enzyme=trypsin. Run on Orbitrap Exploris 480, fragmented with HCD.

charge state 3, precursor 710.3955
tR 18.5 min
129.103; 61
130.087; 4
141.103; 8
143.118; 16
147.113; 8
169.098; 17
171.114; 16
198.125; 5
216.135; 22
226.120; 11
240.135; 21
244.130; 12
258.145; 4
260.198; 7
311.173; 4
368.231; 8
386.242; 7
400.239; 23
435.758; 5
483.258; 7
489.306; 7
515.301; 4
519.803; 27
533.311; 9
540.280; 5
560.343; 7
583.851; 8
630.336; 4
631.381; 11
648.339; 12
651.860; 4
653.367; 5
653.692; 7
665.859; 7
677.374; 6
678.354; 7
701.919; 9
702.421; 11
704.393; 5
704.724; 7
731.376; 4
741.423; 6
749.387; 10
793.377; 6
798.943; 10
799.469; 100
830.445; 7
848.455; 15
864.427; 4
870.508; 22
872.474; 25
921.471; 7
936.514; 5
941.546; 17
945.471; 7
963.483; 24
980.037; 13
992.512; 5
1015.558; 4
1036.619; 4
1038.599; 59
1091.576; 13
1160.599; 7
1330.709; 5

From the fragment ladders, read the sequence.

Converting the precursor at m/z 710.3955 (3+) to neutral mass gives 2128.165 Da.

y ladder from the C-terminus, baseline water + proton = 19.018:
y1 147.113: +128.095 = K
y2 260.198: +113.085 = L/I
y4 489.306: +229.108 = a gap that may be Q + T (this step gives no order)
y5 560.343: +71.037 = A
y6 631.381: +71.038 = A
y7 702.421: +71.040 = A
y8 799.469: +97.048 = P
y9 870.508: +71.039 = A
y10 941.546: +71.038 = A
y11 1038.599: +97.053 = P
Beyond the last y ion, up to the whole peptide (MH+): 1090.57 = a gap (residues unknown)

b series | from N-terminus | start H+ (1.007):
b2 171.114: +170.107 = a gap that may be A + V, or G + L/I (this step gives no order)
b3 258.145: +87.031 = S
b4 386.242: +128.097 = K
b5 533.311: +147.069 = F
b6 648.339: +115.028 = D
b7 749.387: +101.048 = T
b8 848.455: +99.068 = V
b9 963.483: +115.028 = D
b10 1091.576: +128.093 = K
b? 1330.709: +239.133 = a gap (residues unknown)

The steps fix (170.107 Da)SKFDTVDKPAAPAAA(229.108 Da)LK, where a mass stands for residues that they leave open. Leu and Ile weigh the same, so both are written L.

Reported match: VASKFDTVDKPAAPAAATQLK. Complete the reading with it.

Gap 170.107 -> VA (170.106)
Gap 229.108 -> TQ (229.106)
Peptide mass: 2128.153 Da (calculated).

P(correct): 99%
Marked peaks: y8 = 799.469, y1-H2O = 129.103, y11 = 1038.599, y11^2+ = 519.803, y17^2+ = 872.474, b9 = 963.483, y8^2+ = 400.239, internal SK = 216.135, y9 = 870.508, b3-H2O = 240.135, internal PA = 169.098, y10 = 941.546, b2 = 171.114, a2 = 143.118, b8 = 848.455, b10 = 1091.576, y19^2+ = 980.037, b6 = 648.339, internal DK = 244.130, y7 = 702.421, y6 = 631.381, y16^2+ = 798.943, b7 = 749.387, b5 = 533.311, internal PA-CO = 141.103, y12^2+ = 583.851, y1 = 147.113, b4-H2O = 368.231, y5 = 560.343, b8-H2O = 830.445, y19^3+ = 653.692, b9-H2O = 945.471, y4 = 489.306, y2 = 260.198, b13^2+ = 665.859, precursor-NH3^3+ = 704.724, b4 = 386.242, y15^2+ = 741.423, y20^3+ = 677.374, y18^2+ = 936.514, y9^2+ = 435.758, internal SK-H2O = 198.125, precursor-H2O^3+ = 704.393, internal PAAATQ = 540.280, b13 = 1330.709, b12^2+ = 630.336, b7-H2O = 731.376, y20^2+ = 1015.558, b5-H2O = 515.301, internal AAPA = 311.173, b3 = 258.145, y1-NH3 = 130.087